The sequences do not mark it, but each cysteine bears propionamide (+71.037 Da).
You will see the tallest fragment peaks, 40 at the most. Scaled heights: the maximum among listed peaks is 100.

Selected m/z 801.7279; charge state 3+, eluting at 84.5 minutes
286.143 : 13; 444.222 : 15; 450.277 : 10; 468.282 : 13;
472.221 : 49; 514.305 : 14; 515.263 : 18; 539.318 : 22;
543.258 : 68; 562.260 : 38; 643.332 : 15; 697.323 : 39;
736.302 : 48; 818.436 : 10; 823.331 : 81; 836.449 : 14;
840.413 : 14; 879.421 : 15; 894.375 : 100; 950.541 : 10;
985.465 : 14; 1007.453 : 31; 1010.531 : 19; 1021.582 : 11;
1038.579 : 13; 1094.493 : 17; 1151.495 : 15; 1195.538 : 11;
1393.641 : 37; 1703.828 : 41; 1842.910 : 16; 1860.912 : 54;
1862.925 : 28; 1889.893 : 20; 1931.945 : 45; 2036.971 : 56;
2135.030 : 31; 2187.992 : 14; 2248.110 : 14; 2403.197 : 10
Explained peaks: y_8 894.375 | y_7 823.331 | b_5 543.258 | y_18 1860.912 | b_4 472.221 | y_6 736.302 | y_19 1931.945 | y_13²⁺ 697.323 | y_5 562.260 | y_13 1393.641 | y_9 1007.453 | b_10 1010.531 | a_5 515.263 | y_18-H2O 1842.910 | b_9-H2O 879.421 | a_4 444.222 | b_8 840.413 | int. PSIGL 468.282 | b_3 286.143 | y_11 1195.538
Interpretation: DVAWAPSIGLPTSTIASCSQDGR (0.98)
Mods: only the fixed ones
Formula: C102H163N29O36S
Precursor error: +3.4 ppm
Bond coverage: 11 of 22
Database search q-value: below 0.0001
From protein: Protein SEC13 homolog (SEC13, P55735)
Residues: 217-239
Precursor neutral mass: 2402.162 Da
Order not shown by the fragments: D1-A3, P6-I8, G9-L10, P11-T12, S13-T14, S19-R23

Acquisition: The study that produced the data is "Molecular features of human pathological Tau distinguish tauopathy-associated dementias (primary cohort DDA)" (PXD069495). Sample from Homo sapiens. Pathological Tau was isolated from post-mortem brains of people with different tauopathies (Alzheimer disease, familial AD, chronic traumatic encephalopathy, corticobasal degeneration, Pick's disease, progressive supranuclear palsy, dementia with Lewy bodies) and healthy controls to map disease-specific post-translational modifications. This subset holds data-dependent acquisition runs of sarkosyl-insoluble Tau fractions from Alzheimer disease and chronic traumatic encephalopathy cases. Recorded for this sample: material: cerebral cortex; clinical group: chronic traumatic encephalopathy; extract: sarkosyl-insoluble fraction. The digesting enzyme was trypsin. The experiment used timsTOF Pro as its mass spectrometer.